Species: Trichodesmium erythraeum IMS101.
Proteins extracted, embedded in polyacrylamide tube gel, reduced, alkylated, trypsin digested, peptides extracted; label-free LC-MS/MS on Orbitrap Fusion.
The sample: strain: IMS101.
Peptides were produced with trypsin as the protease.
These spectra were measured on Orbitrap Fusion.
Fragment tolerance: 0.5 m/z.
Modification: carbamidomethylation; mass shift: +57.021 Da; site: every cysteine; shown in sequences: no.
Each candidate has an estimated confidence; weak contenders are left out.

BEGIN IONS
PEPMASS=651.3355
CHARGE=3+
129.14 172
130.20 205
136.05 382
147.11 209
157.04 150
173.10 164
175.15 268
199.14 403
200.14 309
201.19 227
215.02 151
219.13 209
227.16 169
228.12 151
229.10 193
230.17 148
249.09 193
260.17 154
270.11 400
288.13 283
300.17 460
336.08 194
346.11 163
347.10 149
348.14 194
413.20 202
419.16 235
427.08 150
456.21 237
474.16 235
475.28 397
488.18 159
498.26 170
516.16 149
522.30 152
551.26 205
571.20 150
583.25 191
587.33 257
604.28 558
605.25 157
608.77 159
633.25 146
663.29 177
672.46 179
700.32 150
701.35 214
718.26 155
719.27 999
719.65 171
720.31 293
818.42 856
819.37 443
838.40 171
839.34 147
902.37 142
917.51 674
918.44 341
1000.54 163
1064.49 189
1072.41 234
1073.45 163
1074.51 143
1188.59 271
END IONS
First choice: SSIIDALSTM[Oxidation]VVDETQVK
Assignment confidence: 99%
Mods: oxidation on M10
Theoretical neutral mass: 1950.9820 Da
Intensity explained: 46%
From protein: Glyceraldehyde-3-phosphate dehydrogenase (Tery_3274, Q10ZD8)
Residues: 291-308
Observed mass: 1950.985 Da
Annotated peaks: y1-H2O = 129.14; y1 = 147.11; b2-H2O = 157.04; b2 = 175.15; a3 = 260.17; b3-H2O = 270.11; b3 = 288.13; y4 = 475.28; b5-H2O = 498.26; b5 = 516.16; y10²⁺ = 583.25; b6 = 587.33; y5 = 604.28; y5 13C = 605.25; b7 = 700.32; y6-H2O = 701.35; y6 = 719.27; y7 = 818.42; y7 13C = 819.37; y8 = 917.51; y8 13C = 918.44; y9 = 1064.49